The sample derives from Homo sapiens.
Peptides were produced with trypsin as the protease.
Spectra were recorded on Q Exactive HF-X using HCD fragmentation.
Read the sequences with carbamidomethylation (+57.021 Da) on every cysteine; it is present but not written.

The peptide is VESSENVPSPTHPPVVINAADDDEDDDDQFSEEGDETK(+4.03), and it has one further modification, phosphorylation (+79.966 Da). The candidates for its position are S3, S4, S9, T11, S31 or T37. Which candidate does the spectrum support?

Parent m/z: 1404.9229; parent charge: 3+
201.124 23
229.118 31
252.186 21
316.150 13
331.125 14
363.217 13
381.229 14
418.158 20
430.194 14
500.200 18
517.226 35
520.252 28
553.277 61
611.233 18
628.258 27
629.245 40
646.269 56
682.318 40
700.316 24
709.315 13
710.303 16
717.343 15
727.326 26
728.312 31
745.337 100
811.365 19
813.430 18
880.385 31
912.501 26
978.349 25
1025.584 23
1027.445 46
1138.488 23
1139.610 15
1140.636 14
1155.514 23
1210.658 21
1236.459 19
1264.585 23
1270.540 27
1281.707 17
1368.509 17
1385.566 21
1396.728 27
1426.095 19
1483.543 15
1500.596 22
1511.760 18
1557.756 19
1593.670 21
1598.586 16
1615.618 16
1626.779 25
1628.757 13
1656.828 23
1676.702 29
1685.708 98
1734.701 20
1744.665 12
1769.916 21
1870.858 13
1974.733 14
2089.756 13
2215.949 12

site: S31 | peptide: VESSENVPSPTHPPVVINAADDDEDDDDQFS(+79.97)EEGDETK(+4.03). Putting the modification on S31 matches y2 at 252.186, y5 at 553.277 and y6 at 682.318; putting it on T37 does not. b12 at 1264.585, b16 at 1656.828 and b17 at 1769.916: consistent with S31, not with T11. The observation of b12 at 1264.585, b16 at 1656.828 and b17 at 1769.916 is consistent with S31 and inconsistent with S9.

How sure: very high, 98%
Peak annotations:
ion	m/z
a2	201.124
b2	229.118
y2	252.186
b3	316.150
SEN internal	331.125
y3-H2O	363.217
y3	381.229
SSEN internal	418.158
SENV internal	430.194
PSPTH internal	520.252
y5	553.277
b6-H2O	628.258
b6-NH3	629.245
b6	646.269
y6	682.318
a7	717.343
b7-H2O	727.326
b7-NH3	728.312
b7	745.337
y7	811.365
y8-H3PO4	880.385
y9-H3PO4	1027.445
y10-H3PO4	1155.514
y10-NH3	1236.459
b12	1264.585
y11-H3PO4	1270.540
y11	1368.509
y12-H3PO4	1385.566
y26-H3PO4 2+	1426.095
y12	1483.543
y13-H3PO4	1500.596
b15	1557.756
y29-H3PO4 2+	1593.670
y14-H3PO4	1615.618
b16	1656.828
y31-H3PO4 2+	1685.708
y31 2+	1734.701
y15-H3PO4	1744.665
b17	1769.916
y17-H3PO4	1974.733
y18-H3PO4	2089.756